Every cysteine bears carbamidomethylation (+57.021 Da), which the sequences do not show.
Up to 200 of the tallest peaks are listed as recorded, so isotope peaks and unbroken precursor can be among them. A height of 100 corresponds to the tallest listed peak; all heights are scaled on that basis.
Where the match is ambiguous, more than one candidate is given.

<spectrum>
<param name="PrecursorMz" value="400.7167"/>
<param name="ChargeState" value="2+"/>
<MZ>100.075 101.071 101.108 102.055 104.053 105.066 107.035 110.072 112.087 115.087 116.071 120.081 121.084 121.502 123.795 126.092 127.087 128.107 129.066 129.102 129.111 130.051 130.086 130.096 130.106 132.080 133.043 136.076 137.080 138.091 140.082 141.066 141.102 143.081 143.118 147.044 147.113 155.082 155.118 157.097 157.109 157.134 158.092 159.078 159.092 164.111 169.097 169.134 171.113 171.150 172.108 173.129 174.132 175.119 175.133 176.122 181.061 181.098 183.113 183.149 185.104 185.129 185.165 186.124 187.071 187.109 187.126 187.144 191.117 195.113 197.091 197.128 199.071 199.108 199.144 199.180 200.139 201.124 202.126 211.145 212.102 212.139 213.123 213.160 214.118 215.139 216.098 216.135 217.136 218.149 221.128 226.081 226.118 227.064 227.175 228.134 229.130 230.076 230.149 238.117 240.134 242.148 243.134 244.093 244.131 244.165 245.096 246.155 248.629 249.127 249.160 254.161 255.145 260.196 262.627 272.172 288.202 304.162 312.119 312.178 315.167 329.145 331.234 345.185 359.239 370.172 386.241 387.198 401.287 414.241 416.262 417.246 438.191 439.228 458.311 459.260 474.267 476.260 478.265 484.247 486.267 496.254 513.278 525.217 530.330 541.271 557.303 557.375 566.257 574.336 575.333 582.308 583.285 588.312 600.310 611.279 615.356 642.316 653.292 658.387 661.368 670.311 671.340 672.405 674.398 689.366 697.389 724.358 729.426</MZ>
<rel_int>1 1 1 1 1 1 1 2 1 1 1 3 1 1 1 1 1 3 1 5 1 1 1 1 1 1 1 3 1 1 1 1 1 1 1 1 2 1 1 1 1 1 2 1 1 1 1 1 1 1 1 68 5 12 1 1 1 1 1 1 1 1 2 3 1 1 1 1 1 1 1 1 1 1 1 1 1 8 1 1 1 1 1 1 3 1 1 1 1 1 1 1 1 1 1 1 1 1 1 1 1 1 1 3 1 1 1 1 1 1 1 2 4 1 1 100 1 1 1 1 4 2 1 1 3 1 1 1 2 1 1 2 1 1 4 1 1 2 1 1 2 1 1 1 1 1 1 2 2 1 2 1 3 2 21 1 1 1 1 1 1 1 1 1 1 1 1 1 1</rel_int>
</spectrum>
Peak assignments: 175.119 (y(1)); 272.172 (y(2)); 387.198 (y(3)); 486.267 (y(4)); 600.310 (y(5)); 201.124 (b(2)); 315.167 (b(3)); 157.109 (y(1)-H2O); 158.092 (y(1)-NH3); 254.161 (y(2)-H2O); 255.145 (y(2)-NH3); 370.172 (y(3)-NH3); 583.285 (y(5)-NH3); 183.113 (b(2)-H2O); 173.129 (a(2)); 186.124 (int. NV-CO); 200.139 (int. IN-CO); 214.118 (int. NV); 228.134 (int. IN); 329.145 (int. NVD); 112.087 (R-NH3 immonium); 174.132 (a(2) isotope); 175.133 (a(2) 2nd isotope); 176.122 (y(1) isotope); 187.126 (int. NV-CO isotope); 202.126 (b(2) isotope)
Proposed peptide: SINVDPR - 0.90
Modifications: none; Mass error: +0.0 ppm; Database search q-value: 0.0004; Organism: Trypanosoma brucei; Stretches of unproven order: S1-I2

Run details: The sample material stems from Trypanosoma brucei. Recorded for this sample: material: cells; time: bloodstream form. The proteins underwent trypsin digestion. Acquisition was done on Q Exactive. Processing: isotope clusters collapsed and converted to charge 1; other peaks left as measured.